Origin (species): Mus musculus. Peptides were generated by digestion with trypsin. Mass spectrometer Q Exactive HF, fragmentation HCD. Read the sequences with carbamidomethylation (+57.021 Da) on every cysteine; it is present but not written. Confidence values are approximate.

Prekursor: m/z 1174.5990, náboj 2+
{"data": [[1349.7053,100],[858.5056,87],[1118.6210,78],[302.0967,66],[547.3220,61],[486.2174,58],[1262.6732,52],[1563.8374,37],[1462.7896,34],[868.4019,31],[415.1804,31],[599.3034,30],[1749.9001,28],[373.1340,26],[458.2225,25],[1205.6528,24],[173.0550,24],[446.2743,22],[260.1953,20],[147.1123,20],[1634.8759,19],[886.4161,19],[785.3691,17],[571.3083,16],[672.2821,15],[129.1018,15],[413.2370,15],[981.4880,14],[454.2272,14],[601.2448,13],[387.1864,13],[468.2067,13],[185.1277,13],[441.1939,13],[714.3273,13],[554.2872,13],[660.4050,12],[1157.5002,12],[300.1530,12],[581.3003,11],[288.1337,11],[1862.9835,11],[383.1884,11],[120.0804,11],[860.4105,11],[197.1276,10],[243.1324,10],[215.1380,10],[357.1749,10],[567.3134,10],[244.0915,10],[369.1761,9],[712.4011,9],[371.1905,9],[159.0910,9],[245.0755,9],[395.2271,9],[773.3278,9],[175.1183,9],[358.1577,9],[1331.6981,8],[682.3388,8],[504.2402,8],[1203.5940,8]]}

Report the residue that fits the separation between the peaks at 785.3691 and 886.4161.
Peak-to-peak difference 101.0470; matches threonine (T), residue mass 101.0477.

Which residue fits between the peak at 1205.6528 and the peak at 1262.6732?
The residue mass of glycine (G) is 57.0215, which matches the gap of 57.0204.

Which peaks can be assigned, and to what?
y1 147.1123; y2 260.1953; y3 446.2743; y4 547.3220; y5 660.4050; y7 858.5056; y9 1118.6210; y10 1205.6528; y11 1262.6732; y12 1349.7053; y13 1462.7896; y14 1563.8374; y15 1634.8759; y16 1749.9001; y17 1862.9835; b2 173.0550; b3 302.0967; b4 415.1804; b5 486.2174; b6 599.3034; b7 714.3273; b8 785.3691; b9 886.4161; y1-H2O 129.1018; y12-H2O 1331.6981; b5-H2O 468.2067; b9-H2O 868.4019; b10-H2O 981.4880; a4 387.1864; a5 458.2225; a6 571.3083; internal IA 185.1277; internal TI-H2O 197.1276; internal TI 215.1380; internal EI 243.1324; internal DE 245.0755; internal TW 288.1337; internal ALD 300.1530; internal DEI 358.1577; internal ALDA 371.1905; internal IALD 413.2370; internal PTITWI 712.4011; immonium W 159.0910

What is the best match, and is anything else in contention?
GDEIALDATISGSPYPTITWIK (prob. 99%)

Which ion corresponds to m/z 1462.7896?
The ion at m/z 1462.7896 is y13, corresponding to the last 13 residues (ISGSPYPTITWIK), charge 1+.

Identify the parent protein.
Titin (Ttn, A2ASS6), residues 16483 to 16504.

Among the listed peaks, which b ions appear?
b2, b3, b4, b5, b6, b7, b8 and b9.